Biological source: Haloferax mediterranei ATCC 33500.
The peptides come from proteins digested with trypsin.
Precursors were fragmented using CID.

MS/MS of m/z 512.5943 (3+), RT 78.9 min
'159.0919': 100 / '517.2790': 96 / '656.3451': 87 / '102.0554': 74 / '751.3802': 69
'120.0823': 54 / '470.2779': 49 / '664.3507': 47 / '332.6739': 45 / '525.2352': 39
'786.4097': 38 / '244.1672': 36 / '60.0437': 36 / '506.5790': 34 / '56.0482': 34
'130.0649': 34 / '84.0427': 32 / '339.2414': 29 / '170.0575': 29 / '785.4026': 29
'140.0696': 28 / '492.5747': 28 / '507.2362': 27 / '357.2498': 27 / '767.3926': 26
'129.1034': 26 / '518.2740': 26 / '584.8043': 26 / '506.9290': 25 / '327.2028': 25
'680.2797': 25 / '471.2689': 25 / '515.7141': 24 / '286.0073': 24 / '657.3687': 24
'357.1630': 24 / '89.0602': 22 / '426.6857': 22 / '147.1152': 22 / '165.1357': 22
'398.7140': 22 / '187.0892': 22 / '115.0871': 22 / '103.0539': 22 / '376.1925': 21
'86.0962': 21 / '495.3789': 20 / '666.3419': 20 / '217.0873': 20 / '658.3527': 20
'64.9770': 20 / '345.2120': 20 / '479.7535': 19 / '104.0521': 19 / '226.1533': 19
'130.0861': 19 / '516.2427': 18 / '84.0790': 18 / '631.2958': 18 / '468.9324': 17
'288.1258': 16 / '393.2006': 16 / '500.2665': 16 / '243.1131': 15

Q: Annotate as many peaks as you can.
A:
* 147.12 = y1
* 244.17 = y2
* 357.25 = y3
* 517.28 = y4
* 664.35 = y5
* 332.67 = y5^2
* 751.38 = y6
* 376.19 = y6^2
* 226.15 = b2
* 339.24 = b3
* 470.28 = b4
* 785.40 = b6
* 393.20 = b6^2
* 129.10 = y1-H2O
* 130.09 = y1-NH3
* 525.24 = y8-NH3^2
* 767.39 = b6-H2O
* 506.93 = parent-NH3^3
* 60.04 = S immonium
* 86.10 = L/I immonium
* 102.06 = E immonium
* 104.05 = M immonium
* 120.08 = F immonium
* 159.09 = W immonium

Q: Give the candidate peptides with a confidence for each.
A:
* KPIMWESFC(+57.02)LPK (99%)

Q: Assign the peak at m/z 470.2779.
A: m/z 470.2779: b4, the first 4 residues (KPIM), charge 1+.